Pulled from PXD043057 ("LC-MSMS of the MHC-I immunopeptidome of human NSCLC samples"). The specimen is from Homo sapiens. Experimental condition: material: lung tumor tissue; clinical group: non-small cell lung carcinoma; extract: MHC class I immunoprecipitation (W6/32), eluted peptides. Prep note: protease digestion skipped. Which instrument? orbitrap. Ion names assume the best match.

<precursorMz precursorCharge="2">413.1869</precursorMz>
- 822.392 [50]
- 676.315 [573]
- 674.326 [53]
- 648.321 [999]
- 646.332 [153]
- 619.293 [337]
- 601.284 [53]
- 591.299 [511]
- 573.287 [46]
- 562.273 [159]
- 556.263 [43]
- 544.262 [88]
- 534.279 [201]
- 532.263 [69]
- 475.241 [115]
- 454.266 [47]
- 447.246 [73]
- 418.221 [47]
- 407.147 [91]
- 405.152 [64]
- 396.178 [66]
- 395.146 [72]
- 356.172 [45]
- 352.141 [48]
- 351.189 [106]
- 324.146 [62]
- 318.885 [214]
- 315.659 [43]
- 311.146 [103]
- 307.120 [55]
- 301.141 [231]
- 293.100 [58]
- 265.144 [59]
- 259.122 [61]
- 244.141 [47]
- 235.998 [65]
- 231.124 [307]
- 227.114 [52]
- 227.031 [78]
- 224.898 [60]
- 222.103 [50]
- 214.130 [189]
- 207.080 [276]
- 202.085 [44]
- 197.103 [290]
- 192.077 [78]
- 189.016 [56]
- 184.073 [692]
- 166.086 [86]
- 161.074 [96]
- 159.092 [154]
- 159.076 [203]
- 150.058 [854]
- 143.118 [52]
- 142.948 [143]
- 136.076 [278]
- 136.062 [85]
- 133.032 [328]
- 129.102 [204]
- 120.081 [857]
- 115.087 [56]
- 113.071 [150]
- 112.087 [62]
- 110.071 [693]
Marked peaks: y1 +M at 150.06, y2 +G at 207.08, b2 +GR at 214.13, b4 +FG at 418.22, b5 +G at 475.24, b6 +S at 562.27, b7 +G at 619.29, b8 +G at 676.32, b2-NH3 at 197.10, b6-H2O at 544.26, b7-H2O at 601.28, a5 at 447.25, a6 at 534.28, a7 at 591.30, a8 at 648.32, imm(R-NH3) at 112.09, imm(F) at 120.08
Possible identities:
  GRFGGSGGM - secure
Elemental formula: C33H52N12O11S | Error: -0.8 ppm | Bonds covered: 6 of 8 | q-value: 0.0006 | Protein match: Nuclear receptor coactivator 2 (NCOA2, Q15596) | Location: 439-447 | Species: Homo sapiens | Neutral mass: 824.359 Da | Residues whose order the peaks leave open: G1-R2, F3-G4